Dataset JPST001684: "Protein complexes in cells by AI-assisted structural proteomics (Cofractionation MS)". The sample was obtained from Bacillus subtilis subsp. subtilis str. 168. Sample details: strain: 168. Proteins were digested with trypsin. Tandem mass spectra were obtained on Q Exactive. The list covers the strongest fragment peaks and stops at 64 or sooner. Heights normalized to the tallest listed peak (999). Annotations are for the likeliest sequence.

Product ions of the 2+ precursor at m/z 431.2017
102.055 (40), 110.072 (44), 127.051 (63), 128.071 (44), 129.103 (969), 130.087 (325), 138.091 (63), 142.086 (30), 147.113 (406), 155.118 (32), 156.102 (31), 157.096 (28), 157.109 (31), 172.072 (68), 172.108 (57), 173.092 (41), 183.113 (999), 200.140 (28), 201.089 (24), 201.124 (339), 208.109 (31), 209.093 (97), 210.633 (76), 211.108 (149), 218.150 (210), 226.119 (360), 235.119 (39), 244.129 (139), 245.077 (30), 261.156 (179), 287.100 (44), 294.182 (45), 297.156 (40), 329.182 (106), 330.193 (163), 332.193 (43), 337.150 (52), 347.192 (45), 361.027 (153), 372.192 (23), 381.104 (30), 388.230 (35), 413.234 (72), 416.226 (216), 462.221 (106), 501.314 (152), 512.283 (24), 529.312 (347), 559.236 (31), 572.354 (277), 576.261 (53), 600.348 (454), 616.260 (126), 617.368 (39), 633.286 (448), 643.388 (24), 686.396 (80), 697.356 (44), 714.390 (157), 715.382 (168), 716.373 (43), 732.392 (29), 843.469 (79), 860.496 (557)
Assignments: 102.055 = a1; 129.103 = y1-H2O; 130.087 = y1-NH3; 147.113 = y1; 200.140 = y2-H2O; 201.124 = a2; 211.108 = b2-H2O; 218.150 = y2; 287.100 = internal GND; 329.182 = y3-H2O; 347.192 = y3; 462.221 = y4; 559.236 = y5-NH3; 576.261 = y5; 616.260 = y6-NH3; 633.286 = y6
Leading candidate: EVGNDEAK (firm, 99%)
Modified residues: none | Share of listed intensity explained: 37% | Bond coverage: 6 of 7 | Taxon: Bacillus subtilis | Stretches of unproven order: E1-V2